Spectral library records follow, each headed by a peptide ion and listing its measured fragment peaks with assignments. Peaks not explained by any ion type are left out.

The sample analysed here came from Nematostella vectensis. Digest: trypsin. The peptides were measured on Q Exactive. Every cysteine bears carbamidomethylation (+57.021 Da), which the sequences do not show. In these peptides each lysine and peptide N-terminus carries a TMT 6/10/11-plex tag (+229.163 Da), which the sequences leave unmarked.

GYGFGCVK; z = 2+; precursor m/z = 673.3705
120.081 | 53 F immonium
133.043 | 45 C(cam) immonium
136.075 | 94 Y immonium
230.169 | 1000 cleaved tag
259.196 | 71 a1
287.190 | 226 b1
376.274 | 427 y1
422.258 | 174 a2
450.253 | 156 b2
475.342 | 117 y2
507.275 | 131 b3
626.347 | 150 a4
635.372 | 85 y3
654.342 | 144 b4
692.394 | 225 y4
711.364 | 98 b5
839.461 | 93 y5
843.398 | 113 a6
871.394 | 237 b6
879.451 | 24 y6-NH3
896.483 | 245 y6
942.467 | 106 a7
970.461 | 138 b7
1059.546 | 109 y7
Confidence: 99%

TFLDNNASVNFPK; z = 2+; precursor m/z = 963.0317
120.081 | 76 F immonium
230.169 | 973 cleaved tag
303.222 | 88 a1
331.217 | 254 b1
376.275 | 217 y1
450.290 | 68 a2
460.276 | 32 b2-H2O
473.327 | 1000 y2
478.285 | 201 b2
563.375 | 43 a3
591.368 | 118 b3
620.395 | 138 y3
706.396 | 321 b4
734.438 | 181 y4
820.439 | 94 b5
833.506 | 47 y5
906.487 | 33 a6
920.536 | 58 y6
934.481 | 136 b6
954.520 | 107 p-NH3²⁺
955.017 | 226 p-NH3²⁺+i
991.575 | 37 y7
1005.517 | 103 b7
1074.539 | 64 b8-H2O
1173.600 | 38 b9-H2O
1191.620 | 53 b9
1219.661 | 30 y9
1305.661 | 106 b10
1452.725 | 39 b11
Confidence: 99%

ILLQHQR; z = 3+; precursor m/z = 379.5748
101.071 | 317 Q immonium
110.071 | 495 H immonium
111.073 | 17 H immonium+i
112.087 | 57 R-NH3 immonium
157.108 | 24 y1-H2O
175.118 | 358 y1
230.169 | 294 cleaved tag
266.124 | 100 int QH
285.166 | 26 y2-H2O
286.150 | 150 y2-NH3
303.176 | 321 y2
315.258 | 265 a1
343.253 | 928 b1
394.182 | 24 int QHQ
423.209 | 62 y3-NH3
428.342 | 98 a2
440.235 | 627 y3
456.337 | 1000 b2
541.426 | 39 a3
550.283 | 108 y4-H2O
551.267 | 308 y4-NH3
568.294 | 196 y4
569.420 | 281 b3
664.351 | 23 y5-NH3
669.483 | 19 a4
681.377 | 46 y5
697.478 | 59 b4
794.459 | 36 y6
Confidence: 99%